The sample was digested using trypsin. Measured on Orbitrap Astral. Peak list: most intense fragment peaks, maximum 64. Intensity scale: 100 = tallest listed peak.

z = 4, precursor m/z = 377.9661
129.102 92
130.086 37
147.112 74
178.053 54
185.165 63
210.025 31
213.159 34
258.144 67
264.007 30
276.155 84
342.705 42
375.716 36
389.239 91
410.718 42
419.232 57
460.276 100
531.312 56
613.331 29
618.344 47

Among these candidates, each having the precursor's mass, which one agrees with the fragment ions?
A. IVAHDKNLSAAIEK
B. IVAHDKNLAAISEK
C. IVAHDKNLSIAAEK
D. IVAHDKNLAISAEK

A. The number of matched b and y ions is 8 for A, 5 for B, 6 for C and 5 for D.

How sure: very high
Ions assigned: 147.112 is y1 +K | 276.155 is y2 +E | 389.239 is y3 +I | 460.276 is y4 +A | 531.312 is y5 +A | 618.344 is y6 +S | 613.331 is y11++ | 213.159 is b2 +IV | 129.102 is y1-H2O | 130.086 is y1-NH3 | 258.144 is y2-H2O | 185.165 is a2